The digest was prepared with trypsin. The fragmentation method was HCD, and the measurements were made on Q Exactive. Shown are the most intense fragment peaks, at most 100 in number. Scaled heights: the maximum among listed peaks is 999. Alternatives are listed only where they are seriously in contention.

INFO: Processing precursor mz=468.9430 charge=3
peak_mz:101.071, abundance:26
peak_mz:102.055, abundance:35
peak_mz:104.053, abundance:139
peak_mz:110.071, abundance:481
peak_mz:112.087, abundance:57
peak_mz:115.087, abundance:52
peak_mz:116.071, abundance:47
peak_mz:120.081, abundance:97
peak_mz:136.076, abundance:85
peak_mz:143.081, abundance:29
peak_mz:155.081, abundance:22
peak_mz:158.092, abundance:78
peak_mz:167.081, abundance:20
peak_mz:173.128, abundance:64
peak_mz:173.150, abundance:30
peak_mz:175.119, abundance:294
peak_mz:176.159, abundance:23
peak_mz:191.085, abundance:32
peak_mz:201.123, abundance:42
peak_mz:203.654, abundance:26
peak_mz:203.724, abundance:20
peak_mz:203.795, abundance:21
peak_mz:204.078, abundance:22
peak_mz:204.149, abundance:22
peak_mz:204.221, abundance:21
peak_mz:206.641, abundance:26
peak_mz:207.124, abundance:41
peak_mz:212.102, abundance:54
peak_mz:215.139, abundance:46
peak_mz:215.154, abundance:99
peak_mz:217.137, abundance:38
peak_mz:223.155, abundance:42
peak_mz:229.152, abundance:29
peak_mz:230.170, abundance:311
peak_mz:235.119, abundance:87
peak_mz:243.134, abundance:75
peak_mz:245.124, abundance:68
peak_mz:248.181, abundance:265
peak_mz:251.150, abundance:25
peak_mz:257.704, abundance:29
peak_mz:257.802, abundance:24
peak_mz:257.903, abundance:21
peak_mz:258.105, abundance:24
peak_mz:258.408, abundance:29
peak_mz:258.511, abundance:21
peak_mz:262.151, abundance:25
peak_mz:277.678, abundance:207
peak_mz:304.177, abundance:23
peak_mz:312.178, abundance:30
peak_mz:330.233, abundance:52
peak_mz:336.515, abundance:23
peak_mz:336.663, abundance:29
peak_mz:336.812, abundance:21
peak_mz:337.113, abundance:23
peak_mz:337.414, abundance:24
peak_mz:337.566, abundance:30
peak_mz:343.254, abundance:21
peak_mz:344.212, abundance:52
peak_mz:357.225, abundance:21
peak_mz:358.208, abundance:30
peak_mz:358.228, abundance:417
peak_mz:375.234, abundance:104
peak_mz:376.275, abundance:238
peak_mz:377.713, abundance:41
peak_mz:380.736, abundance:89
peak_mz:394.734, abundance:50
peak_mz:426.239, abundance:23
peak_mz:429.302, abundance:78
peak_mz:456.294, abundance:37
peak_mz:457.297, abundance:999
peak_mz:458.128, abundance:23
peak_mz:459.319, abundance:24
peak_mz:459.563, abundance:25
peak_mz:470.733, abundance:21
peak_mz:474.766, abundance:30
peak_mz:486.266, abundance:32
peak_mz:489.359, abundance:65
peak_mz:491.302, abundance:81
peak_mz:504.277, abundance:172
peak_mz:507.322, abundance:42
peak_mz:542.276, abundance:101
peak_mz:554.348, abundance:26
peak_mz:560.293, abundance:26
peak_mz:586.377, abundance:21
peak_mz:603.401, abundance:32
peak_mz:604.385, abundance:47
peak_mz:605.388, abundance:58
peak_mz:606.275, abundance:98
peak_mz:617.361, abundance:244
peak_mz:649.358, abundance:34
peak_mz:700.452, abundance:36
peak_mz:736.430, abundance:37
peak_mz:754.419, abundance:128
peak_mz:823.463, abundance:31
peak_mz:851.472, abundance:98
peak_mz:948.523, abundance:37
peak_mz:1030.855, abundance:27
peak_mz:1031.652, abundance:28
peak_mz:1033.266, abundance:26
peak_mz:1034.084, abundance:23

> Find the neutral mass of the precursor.
Result 1403.807 Da; calc: (m/z − 1.00728) × 3.

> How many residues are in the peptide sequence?
10 residues in total.

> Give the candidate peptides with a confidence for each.
(+229.16)-QVPPHIELSR
ID confidence: 99%

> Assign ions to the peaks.
y1 = 175.12; y2 = 262.15; y3 = 375.23; y4 = 504.28; y5 = 617.36; y6 = 754.42; y6++ = 377.71; y7 = 851.47; y7++ = 426.24; y8 = 948.52; y8++ = 474.77; b1 = 358.23; b2 = 457.30; b3 = 554.35; b5++ = 394.73; y1-NH3 = 158.09; y2-NH3 = 245.12; y3-H2O = 357.23; y3-NH3 = 358.21; y4-H2O = 486.27; a1 = 330.23; a2 = 429.30; LS-CO internal = 173.13; LS internal = 201.12; PH-CO internal = 207.12; IE-CO internal = 215.14; HI-CO internal = 223.16; PH internal = 235.12; IE internal = 243.13; HI internal = 251.15; Imm-Q = 101.07; Imm-E = 102.06; Imm-H = 110.07; Imm-R-NH3 = 112.09; intact tag = 230.17

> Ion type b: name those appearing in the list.
b1, b2, b3 and b5.

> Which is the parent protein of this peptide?
PALM2-AKAP2 fusion protein (Pakap, O54931), residues 306 to 315.

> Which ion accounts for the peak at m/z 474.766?
The peak at m/z 474.766 is assigned to y8++, which represents the last 8 residues (PPHIELSR), charge 2+.